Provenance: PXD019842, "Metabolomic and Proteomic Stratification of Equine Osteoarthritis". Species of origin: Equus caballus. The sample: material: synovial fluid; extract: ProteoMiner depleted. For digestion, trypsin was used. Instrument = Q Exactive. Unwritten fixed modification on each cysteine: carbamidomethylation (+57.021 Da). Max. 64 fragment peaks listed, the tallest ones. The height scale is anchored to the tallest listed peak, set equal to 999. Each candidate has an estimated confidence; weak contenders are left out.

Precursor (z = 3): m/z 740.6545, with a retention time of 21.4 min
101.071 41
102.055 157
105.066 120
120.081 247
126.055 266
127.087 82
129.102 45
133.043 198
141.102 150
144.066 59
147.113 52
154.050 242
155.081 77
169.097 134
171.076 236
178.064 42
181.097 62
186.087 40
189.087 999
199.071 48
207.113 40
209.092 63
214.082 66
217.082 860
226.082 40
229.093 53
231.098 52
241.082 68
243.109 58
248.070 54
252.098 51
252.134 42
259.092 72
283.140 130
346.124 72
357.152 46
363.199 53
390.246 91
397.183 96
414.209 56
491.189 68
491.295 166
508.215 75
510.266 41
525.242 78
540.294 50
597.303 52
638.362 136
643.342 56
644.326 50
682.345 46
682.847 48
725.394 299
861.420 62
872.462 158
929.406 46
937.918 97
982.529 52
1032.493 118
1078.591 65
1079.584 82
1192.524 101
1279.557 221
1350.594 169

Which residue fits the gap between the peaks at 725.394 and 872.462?
The residue mass of phenylalanine (F) is 147.068, which matches the gap of 147.068.

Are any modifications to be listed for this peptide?
No.

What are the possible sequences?
1. SEEPANNQASCCFSFTSRK - secure

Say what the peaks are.
189.087 [a2] | 217.082 [b2] | 725.394 [y6] | 120.081 [imm F] | 1279.557 [y10] | 133.043 [imm C(cam)] | 1350.594 [y11] | 491.295 [y4] | 872.462 [y7] | 102.055 [imm E] | 141.102 [internal PA-CO] | 638.362 [y5] | 169.097 [internal PA] | 283.140 [internal PAN] | 1032.493 [y8] | 1192.524 [y9] | 937.918 [y16²⁺] | 397.183 [internal PANN] | 390.246 [y3] | 525.242 [internal PANNQ] | 346.124 [b3] | 259.092 [internal EE] | 241.082 [internal EE-H2O] | 243.109 [internal NQ] | 248.070 [internal SC] | 229.093 [internal NN] | 363.199 [y6²⁺] | 147.113 [y1] | 231.098 [internal EE-CO] | 199.071 [b2-H2O] | 929.406 [y16-NH3²⁺] | 357.152 [internal NNQ] | 129.102 [y1-H2O] | 101.071 [imm Q] | 186.087 [internal AN]